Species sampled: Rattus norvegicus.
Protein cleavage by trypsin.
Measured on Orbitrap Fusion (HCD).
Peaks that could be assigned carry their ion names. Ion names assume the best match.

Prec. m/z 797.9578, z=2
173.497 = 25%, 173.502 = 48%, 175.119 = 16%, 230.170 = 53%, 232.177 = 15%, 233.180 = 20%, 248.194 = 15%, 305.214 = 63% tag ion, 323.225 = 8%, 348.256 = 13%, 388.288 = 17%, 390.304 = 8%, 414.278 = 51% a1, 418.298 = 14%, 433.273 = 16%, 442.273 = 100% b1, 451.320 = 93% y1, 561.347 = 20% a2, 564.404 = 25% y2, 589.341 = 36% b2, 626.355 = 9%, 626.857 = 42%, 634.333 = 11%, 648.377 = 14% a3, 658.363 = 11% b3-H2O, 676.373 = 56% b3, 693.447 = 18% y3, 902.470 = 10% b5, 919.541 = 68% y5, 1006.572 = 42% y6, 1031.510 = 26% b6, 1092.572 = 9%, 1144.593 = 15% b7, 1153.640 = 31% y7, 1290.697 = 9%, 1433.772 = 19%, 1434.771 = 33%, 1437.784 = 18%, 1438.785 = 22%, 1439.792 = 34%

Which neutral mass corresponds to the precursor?
The neutral mass is 1593.901 Da, from (m/z − 1.00728) × 2.

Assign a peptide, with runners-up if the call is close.
1. [TMTpro]-HFSPEELK[TMTpro] (99%)

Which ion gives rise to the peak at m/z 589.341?
What appears at m/z 589.341 is b2, namely the first 2 residues (HF), charge 1+.

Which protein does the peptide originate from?
Alpha-crystallin B chain (Cryab, P23928), residues 83 to 90.

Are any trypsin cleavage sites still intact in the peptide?
Count: 0.

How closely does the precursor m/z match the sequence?
Since the calculated m/z is 797.9579, the error works out to -0.1 ppm.